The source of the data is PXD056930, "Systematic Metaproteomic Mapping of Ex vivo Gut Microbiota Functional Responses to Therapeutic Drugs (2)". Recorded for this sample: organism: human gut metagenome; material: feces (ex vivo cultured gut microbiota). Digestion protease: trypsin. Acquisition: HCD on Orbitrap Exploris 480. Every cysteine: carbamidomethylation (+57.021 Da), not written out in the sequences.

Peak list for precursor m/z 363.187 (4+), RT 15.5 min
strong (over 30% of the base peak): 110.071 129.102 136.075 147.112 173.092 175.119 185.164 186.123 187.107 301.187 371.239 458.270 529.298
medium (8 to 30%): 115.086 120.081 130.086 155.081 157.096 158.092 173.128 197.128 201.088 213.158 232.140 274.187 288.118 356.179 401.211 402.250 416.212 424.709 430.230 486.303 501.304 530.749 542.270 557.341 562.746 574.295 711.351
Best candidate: IVIM[+15.9949]EHHDGGIGR
Confidence in the match: 0.99
PTMs: oxidation on M4; Formula: C61H100N20O19S; Explained intensity: 32%; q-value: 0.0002; Stretches of unproven order: I1-V2, M4-E5, D8-G9, G10-I11
Peak annotations:
mz,ion
110.071,immonium H
158.092,y1-NH3
175.119,y1
185.164,a2
213.158,b2
232.140,y2
356.179,y7(2+)
402.250,y4
424.709,y8(2+)
530.749,y10-CH4SO(2+)
562.746,y10(2+)
574.295,y6
711.351,y7
Apparently also in the isolation window: KTGEIVSPVR, 3+, precursor 362.55. Ions: y2 274.187, y3 371.239, b4 416.212, y4 458.270, b5 529.298, y5 557.341